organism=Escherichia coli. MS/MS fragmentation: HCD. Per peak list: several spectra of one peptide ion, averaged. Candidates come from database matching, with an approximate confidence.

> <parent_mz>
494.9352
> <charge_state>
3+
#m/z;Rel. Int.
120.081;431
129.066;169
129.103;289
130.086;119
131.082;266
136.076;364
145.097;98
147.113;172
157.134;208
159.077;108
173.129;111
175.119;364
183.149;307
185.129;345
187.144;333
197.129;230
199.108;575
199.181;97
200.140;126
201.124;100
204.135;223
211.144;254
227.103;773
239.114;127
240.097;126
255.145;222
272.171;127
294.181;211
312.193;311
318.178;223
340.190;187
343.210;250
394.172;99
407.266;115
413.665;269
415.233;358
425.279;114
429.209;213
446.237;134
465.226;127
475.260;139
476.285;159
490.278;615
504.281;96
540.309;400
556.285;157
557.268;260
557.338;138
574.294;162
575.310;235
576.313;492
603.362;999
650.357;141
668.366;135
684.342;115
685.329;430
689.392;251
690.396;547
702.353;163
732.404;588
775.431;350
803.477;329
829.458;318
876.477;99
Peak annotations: y1 +K = 147.113; y2 +G = 204.135; y3 +N = 318.178; y4 +Q = 446.237; y5 +Q = 574.294; y6 +Q = 702.353; b2 +PL = 211.144; b3 +T = 312.193; b4 +L = 425.279; b5 +D = 540.309; b6 +Q = 668.366; y1-H2O = 129.103; y1-NH3 = 130.086; y4-NH3 = 429.209; y5-NH3 = 557.268; y6-NH3 = 685.329; b3-H2O = 294.181; b4-H2O = 407.266; b6-H2O = 650.357; a2 = 183.149
Interpretation: PLTLDQLQQQNGK
ID confidence: 0.99
PTMs: none; Formula: C63H107N19O22; Matched intensity: 26%; Cleavages seen: 11 of 12; Protein match: Thiosulfate sulfurtransferase YnjE (ynjE, P78067); Location: 29-41; Species: Escherichia coli; Order not fixed by the main ion series: P1-L2